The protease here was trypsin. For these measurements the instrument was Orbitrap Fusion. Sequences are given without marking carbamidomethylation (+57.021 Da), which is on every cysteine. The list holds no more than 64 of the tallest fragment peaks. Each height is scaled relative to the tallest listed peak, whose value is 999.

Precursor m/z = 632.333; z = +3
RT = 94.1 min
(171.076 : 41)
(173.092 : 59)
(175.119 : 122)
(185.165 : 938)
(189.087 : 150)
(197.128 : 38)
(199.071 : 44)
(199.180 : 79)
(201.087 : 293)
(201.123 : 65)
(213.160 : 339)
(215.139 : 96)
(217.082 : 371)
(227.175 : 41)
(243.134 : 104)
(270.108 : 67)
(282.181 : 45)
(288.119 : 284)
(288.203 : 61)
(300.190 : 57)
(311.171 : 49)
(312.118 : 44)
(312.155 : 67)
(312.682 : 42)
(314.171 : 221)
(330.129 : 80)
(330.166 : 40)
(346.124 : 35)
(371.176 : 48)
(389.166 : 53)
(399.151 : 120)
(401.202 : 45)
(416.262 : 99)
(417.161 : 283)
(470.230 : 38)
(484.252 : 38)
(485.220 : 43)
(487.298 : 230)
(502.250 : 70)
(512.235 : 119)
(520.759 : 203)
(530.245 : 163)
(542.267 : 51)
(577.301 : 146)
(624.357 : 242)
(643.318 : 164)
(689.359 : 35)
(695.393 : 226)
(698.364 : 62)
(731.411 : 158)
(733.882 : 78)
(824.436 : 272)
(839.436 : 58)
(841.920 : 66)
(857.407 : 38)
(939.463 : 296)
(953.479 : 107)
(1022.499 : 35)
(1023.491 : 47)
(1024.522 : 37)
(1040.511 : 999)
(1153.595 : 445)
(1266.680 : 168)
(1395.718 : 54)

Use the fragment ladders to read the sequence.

From precursor m/z 632.333 and charge 3+, the neutral mass comes to 1893.977 Da.

y series, C-terminal residue first, counted from water plus a proton (19.018):
y1 175.119: +156.101 = R
y2 288.203: +113.084 = L/I
y3 416.262: +128.059 = Q
y4 487.298: +71.036 = A
y5 624.357: +137.059 = H
y6 695.393: +71.036 = A
y7 824.436: +129.043 = E
y8 939.463: +115.027 = D
y9 1040.511: +101.048 = T
y10 1153.595: +113.084 = L/I
y11 1266.680: +113.085 = L/I
y12 1395.718: +129.038 = E
The whole peptide (MH+) lies 499.27 above the last y ion, matching unidentified residues

Take a proton (1.007) as the start and read the b series from the N-terminus:
b2 213.160: +212.153 = possibly L/I + V (order not shown)
b3 300.190: +87.030 = S

b 300.190 plus y 1395.718 differs from the neutral mass plus two protons by 200.08 = possibly A + E (order not shown)

These singly charged ions give only part of the sequence: [gap 212.153]S[gap 200.08]ELLTDEAHAQLR. Read L as L or I.

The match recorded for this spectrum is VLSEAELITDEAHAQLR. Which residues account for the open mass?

VL accounts for the 212.153 gap (calc. 212.152).
EA accounts for the 200.08 gap (calc. 200.080).
The whole peptide comes to 1893.980 Da, against 1893.977 measured.

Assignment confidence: 0.99
Identified fragments: 173.09: internal EA-28; 175.12: y1; 185.17: a2; 189.09: internal SE-28; 197.13: internal IT-18; 199.07: internal SE-18; 199.18: internal LI-28; 201.09: internal EA; 201.12: internal LS; 213.16: b2; 215.14: internal IT; 217.08: internal SE; 227.18: internal LI; 243.13: internal EL; 270.11: internal SEA-18; 282.18: b3-18; 288.12: internal SEA; 288.20: y2; 300.19: b3; 312.12: internal EAE-18; 312.16: internal LSE-18; 312.68: y5(2+); 314.17: internal AEL; 330.13: internal EAE; 330.17: internal LSE; 346.12: internal TDE; 401.20: internal LSEA; 416.26: y3; 417.16: internal SEAE; 470.23: y8(2+); 487.30: y4; 520.76: y9(2+); 577.30: y10(2+); 624.36: y5; 689.36: y12-18(2+); 695.39: y6; 698.36: y12(2+); 733.88: y13(2+); 824.44: y7; 841.92: y15(2+); 939.46: y8; 1022.50: y9-18; 1023.49: y9-17; 1040.51: y9; 1153.60: y10; 1266.68: y11; 1395.72: y12